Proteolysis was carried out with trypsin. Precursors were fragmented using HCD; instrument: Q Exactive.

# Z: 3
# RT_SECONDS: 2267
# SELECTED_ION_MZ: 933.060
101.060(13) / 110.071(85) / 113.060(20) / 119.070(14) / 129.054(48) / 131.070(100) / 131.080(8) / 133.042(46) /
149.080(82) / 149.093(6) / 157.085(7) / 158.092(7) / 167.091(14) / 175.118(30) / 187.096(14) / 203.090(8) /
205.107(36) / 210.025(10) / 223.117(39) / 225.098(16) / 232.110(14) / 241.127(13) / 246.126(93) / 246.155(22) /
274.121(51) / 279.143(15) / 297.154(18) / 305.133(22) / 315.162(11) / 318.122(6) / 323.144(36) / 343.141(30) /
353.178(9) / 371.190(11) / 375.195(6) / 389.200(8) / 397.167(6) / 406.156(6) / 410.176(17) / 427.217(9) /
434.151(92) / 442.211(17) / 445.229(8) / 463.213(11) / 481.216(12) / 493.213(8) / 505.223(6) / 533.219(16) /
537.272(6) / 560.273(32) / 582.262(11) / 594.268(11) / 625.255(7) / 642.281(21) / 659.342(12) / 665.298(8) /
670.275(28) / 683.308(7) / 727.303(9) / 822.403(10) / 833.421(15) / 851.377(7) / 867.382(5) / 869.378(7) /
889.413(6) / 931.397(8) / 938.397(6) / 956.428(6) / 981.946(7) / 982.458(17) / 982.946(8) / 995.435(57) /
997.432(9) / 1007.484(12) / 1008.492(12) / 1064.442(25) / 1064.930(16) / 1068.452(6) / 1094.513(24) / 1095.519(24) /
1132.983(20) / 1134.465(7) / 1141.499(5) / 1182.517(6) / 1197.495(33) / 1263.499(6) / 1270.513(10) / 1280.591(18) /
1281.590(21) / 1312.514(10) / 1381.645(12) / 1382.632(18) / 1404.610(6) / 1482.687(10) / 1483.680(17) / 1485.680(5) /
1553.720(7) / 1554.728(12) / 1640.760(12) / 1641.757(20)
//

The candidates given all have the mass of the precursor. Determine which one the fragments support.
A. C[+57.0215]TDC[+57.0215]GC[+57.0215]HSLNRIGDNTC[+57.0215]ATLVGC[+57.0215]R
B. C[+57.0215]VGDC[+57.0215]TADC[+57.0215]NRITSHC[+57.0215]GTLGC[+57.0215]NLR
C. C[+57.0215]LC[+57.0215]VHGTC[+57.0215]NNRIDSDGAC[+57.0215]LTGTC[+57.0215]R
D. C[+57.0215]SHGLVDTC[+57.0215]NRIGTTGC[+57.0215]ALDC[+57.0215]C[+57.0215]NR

Result: C, C[+57.0215]LC[+57.0215]VHGTC[+57.0215]NNRIDSDGAC[+57.0215]LTGTC[+57.0215]R.

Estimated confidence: 99%
Fragment ions: [(175.118, "y1"), (493.213, "y4"), (594.268, "y5"), (867.382, "y7"), (995.435, "y9"), (1197.495, "y11"), (1312.514, "y12"), (1064.442, "y19^2"), (1132.983, "y20^2"), (1182.517, "y21^2"), (274.121, "b2"), (434.151, "b3"), (533.219, "b4"), (670.275, "b5"), (727.303, "b6"), (1485.680, "b12"), (158.092, "y1-NH3"), (318.122, "y2-NH3"), (133.042, "a1"), (246.126, "a2"), (406.156, "a3"), (505.223, "a4"), (642.281, "a5"), (397.167, "int. C[+57.0215]VH"), (110.071, "immonium H")]